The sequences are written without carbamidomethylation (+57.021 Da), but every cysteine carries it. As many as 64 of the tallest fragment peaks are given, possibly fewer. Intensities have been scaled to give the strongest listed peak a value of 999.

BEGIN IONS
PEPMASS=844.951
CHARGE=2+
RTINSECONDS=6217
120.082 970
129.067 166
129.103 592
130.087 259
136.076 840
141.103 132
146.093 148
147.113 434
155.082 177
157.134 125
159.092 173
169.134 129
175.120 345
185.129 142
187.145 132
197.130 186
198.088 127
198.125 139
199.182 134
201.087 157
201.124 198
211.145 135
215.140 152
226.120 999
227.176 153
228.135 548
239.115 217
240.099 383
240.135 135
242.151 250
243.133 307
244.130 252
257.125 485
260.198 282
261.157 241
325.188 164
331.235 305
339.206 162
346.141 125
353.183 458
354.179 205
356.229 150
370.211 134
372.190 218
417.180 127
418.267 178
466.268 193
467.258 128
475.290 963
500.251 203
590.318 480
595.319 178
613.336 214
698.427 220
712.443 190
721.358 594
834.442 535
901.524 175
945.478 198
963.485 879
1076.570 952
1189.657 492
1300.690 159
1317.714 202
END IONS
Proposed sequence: GSVQQLIELMDGSALK (0.99)
Modified residues: none; Elemental formula: C72H125N19O25S; Calculated mass: 1687.8815 Da; Share of listed intensity explained: 63%; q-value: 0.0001
Fragment assignments:
m/z 147.113: y(1)+
m/z 260.198: y(2)+
m/z 331.235: y(3)+
m/z 418.267: y(4)+
m/z 475.290: y(5)+
m/z 590.318: y(6)+
m/z 721.358: y(7)+
m/z 834.442: y(8)+
m/z 963.485: y(9)+
m/z 1076.570: y(10)+
m/z 1189.657: y(11)+
m/z 1317.714: y(12)+
m/z 244.130: b(3)+
m/z 372.190: b(4)+
m/z 500.251: b(5)+
m/z 613.336: b(6)+
m/z 129.103: y(1)-H2O+
m/z 130.087: y(1)-NH3+
m/z 945.478: y(9)-H2O+
m/z 1300.690: y(12)-NH3+
m/z 226.120: b(3)-H2O+
m/z 354.179: b(4)-H2O+
m/z 157.134: internal AL-CO
m/z 185.129: internal AL
m/z 199.182: internal LI-CO
m/z 215.140: internal IE-CO
m/z 227.176: internal LI
m/z 228.135: internal VQ
m/z 242.151: internal QL
m/z 243.133: internal IE
m/z 257.125: internal QQ
m/z 370.211: internal QQL
m/z 417.180: internal LMDG

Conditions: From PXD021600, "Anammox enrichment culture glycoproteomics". Organisms in this study: Candidatus Kuenenia stuttgartensis and Candidatus Brocadia sapporoensis. The study characterises the surface-layer protein glycosylation of anammox bacteria, mainly Ca. Kuenenia stuttgartiensis, using a new untargeted glycoproteomics approach that bins glycan masses from high-resolution shotgun proteomics data. Enrichment culture biomass and a gel-isolated putative surface-layer protein of Ca. Brocadia sapporoensis were analysed. Bead-beating lysis, TCA precipitation, reduction/alkylation, trypsin digestion, HLB desalting, optional ZIC glycopeptide enrichment or in-gel digestion; nanoLC C18 on Q Exactive Plus, DDA top10 (MS2 17K or 140K resolution). Sample details: material: enrichment culture biomass. Protein cleavage by trypsin. Acquired with HCD fragmentation.